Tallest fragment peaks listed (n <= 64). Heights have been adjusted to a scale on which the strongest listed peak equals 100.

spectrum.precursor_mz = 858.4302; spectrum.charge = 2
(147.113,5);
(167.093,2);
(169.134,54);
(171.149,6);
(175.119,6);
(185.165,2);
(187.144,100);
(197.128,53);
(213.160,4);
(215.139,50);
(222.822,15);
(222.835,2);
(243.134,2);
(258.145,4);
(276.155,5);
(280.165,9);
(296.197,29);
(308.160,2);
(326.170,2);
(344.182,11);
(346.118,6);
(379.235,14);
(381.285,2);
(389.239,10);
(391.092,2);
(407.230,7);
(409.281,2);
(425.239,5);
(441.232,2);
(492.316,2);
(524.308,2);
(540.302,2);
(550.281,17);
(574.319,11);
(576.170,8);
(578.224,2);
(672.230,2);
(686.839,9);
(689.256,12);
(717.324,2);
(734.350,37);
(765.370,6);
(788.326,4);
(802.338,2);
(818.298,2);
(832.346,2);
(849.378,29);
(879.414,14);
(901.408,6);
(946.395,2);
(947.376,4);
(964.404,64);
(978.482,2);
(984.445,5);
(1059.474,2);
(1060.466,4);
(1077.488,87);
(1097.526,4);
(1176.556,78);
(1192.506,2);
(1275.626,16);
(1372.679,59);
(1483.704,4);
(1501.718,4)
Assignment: TLEPVVIDDC[+57.0215]GQLEK [firm, 99%]
Mods: carbamidomethylation on C10
Chemical formula: C73H122N18O27S
Calculated monoisotopic mass: 1714.8448 Da
Error: +0.6 ppm
Explained intensity: 77%
Bonds covered: 12 of 14
Protein match: Peptidyl-prolyl cis-trans isomerase (KK1_011114, A0A151TXR3)
Position in protein: 160-174
Residues the ladder does not order: T1-L2, G11-Q12
Fragment annotation: 147.113 is y1, 185.165 is VI-CO internal, 187.144 is a2, 197.128 is b2-H2O, 213.160 is VI internal, 215.139 is b2, 243.134 is LE internal, 258.145 is y2-H2O, 276.155 is y2, 296.197 is PVV internal, 326.170 is b3-H2O, 344.182 is b3, 346.118 is C[+57.0215]GQ internal, 389.239 is y3, 391.092 is DDC[+57.0215] internal, 409.281 is PVVI internal, 425.239 is EPVV internal, 441.232 is b4, 524.308 is PVVID internal, 540.302 is b5, 574.319 is y5, 686.839 is y12++, 717.324 is y6-NH3, 734.350 is y6, 832.346 is y7-NH3, 849.378 is y7, 946.395 is y8-H2O, 947.376 is y8-NH3, 964.404 is y8, 1059.474 is y9-H2O, 1060.466 is y9-NH3, 1077.488 is y9, 1176.556 is y10, 1275.626 is y11, 1372.679 is y12, 1483.704 is y13-H2O, 1501.718 is y13

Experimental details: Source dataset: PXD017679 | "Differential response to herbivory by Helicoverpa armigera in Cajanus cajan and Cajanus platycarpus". Species sampled: Cajanus cajan. Recorded for this sample: material: leaf. The proteins had been digested by trypsin. MS used: Q Exactive HF.